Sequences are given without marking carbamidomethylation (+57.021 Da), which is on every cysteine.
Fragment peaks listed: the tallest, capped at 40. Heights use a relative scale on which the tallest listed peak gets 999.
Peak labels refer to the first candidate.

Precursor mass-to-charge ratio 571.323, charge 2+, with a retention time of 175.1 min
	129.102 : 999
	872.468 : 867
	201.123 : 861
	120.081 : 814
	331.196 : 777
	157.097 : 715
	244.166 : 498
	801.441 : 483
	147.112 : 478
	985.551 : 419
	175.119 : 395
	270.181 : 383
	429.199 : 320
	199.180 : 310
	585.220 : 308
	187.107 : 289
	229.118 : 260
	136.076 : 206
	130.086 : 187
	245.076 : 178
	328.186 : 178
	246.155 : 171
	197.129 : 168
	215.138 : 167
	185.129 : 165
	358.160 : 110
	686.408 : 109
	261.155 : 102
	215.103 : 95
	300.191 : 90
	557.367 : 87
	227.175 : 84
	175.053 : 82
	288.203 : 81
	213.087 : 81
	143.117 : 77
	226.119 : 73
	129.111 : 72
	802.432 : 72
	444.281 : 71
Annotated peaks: 147.112: y(1) | 244.166: y(2) | 331.196: y(3) | 444.281: y(4) | 557.367: y(5) | 686.408: y(6) | 801.441: y(7) | 872.468: y(8) | 985.551: y(9) | 157.097: b(1) | 270.181: b(2) | 130.086: y(1)-17 | 129.102: a(1) | 185.129: internal-LA | 199.180: internal-LI-28 | 201.123: internal-IS | 227.175: internal-LI | 245.076: internal-DE | 358.160: internal-DEL | 429.199: internal-LADE
First choice: (carb)-LLADELISPK (firm, 99%)
Mods: carbamylation on the N-terminus; Calculated mass: 1140.6390 Da; Intensity explained: 68%; Protein's organism: Homo sapiens; Measured neutral mass: 1140.631 Da; Order not fixed by the main ion series: none

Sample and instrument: Origin (species): Homo sapiens. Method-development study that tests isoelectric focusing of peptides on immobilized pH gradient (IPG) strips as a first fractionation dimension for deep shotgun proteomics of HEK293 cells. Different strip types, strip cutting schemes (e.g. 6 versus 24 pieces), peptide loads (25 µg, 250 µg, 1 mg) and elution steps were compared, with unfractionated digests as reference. Recorded for this sample: run type: fraction series; strain: HEK293; material: cells; dose: 250 µg peptide; fraction: 01. The peptides result from digestion with trypsin. The data were collected using HCD fragmentation.